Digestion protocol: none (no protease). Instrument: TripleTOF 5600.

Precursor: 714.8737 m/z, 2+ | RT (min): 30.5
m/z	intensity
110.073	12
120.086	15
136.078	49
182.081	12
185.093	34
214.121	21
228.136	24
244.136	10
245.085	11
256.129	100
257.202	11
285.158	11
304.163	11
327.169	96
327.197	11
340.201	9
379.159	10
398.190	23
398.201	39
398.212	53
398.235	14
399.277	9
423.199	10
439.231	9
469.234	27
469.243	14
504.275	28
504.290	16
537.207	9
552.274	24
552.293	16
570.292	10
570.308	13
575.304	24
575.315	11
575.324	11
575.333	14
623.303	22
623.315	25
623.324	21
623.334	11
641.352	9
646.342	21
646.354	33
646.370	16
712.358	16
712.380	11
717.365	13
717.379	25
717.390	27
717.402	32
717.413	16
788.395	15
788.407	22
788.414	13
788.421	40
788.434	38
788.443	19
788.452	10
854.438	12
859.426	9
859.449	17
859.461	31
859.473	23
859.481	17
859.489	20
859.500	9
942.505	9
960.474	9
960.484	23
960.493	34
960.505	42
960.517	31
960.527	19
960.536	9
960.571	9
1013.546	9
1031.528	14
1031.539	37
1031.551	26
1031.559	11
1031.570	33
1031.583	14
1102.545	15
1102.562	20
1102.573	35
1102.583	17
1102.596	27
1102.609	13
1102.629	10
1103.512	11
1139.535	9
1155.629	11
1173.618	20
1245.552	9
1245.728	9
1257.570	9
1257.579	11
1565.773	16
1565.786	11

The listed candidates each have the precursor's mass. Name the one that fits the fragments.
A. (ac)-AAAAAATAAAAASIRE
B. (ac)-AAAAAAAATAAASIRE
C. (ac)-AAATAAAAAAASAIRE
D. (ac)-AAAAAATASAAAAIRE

A fits best. Matched b and y ions: 20 for A, 17 for B, 13 for C and 14 for D.

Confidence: 99%
Annotated peaks: 185.093 b2 | 214.121 internal-AAA | 228.136 a3 | 256.129 b3 | 285.158 internal-AAAA | 304.163 y2 | 327.169 b4 | 398.201 b5 | 469.243 b6 | 504.275 y4 | 552.274 b7-H2O | 570.292 b7 | 575.315 y5 | 623.315 b8-H2O | 641.352 b15++ | 646.354 y6 | 712.358 b9 | 717.390 y7 | 788.421 y8 | 854.438 b11 | 859.461 y9 | 942.505 y10-H2O | 960.505 y10 | 1013.546 y11-H2O | 1031.551 y11 | 1102.583 y12 | 1155.629 y13-H2O | 1173.618 y13